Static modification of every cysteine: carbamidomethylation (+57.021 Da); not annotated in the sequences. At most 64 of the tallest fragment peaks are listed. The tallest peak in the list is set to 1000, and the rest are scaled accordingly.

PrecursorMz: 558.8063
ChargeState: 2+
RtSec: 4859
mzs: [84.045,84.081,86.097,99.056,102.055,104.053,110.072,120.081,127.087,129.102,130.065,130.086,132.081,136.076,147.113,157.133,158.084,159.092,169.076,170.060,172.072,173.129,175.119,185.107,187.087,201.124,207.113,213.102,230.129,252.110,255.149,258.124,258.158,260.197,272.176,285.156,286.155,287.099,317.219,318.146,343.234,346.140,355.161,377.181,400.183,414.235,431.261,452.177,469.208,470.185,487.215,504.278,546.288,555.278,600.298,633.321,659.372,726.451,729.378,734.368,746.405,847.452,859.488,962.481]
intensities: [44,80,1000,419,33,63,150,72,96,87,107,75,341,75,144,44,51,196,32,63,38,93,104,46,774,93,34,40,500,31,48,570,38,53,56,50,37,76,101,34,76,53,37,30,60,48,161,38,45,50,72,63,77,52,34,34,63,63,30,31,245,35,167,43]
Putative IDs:
* AWLSLDNGIK [high, 99%]
Modified residues: none; Chemical formula: C51H81N13O15; Theoretical neutral mass: 1115.5975 Da; Error: +0.5 ppm; Explained intensity: 53%; Precursor neutral mass: 1115.598 Da; Peptide ends: one end was not made by the enzyme; Order not shown by the fragments: A1-W2
Peaks accounted for:
86.10 → imm. L/I
258.12 → b(2)
230.13 → a(2)
746.41 → y(7)
159.09 → imm. W
859.49 → y(8)
431.26 → y(4)
147.11 → y(1)
317.22 → y(3)
173.13 → LS-CO internal
201.12 → LS internal
129.10 → y(1)-H2O
84.08 → imm. K-NH3
546.29 → y(5)
287.10 → DNG internal
130.09 → y(1)-NH3
659.37 → y(6)
400.18 → LDNG internal
260.20 → y(2)
285.16 → NGI internal
414.24 → y(4)-NH3
172.07 → NG internal
729.38 → y(7)-NH3

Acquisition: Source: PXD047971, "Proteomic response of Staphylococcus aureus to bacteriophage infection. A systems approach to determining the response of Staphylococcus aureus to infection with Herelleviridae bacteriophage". organism=Staphylococcus aureus. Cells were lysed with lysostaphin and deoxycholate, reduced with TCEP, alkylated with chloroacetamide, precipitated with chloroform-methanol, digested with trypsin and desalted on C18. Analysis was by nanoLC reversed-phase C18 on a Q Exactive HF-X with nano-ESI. The sample: strain: SA191REV (sequence type 239); material: cells; medium: LB. The proteins underwent trypsin digestion.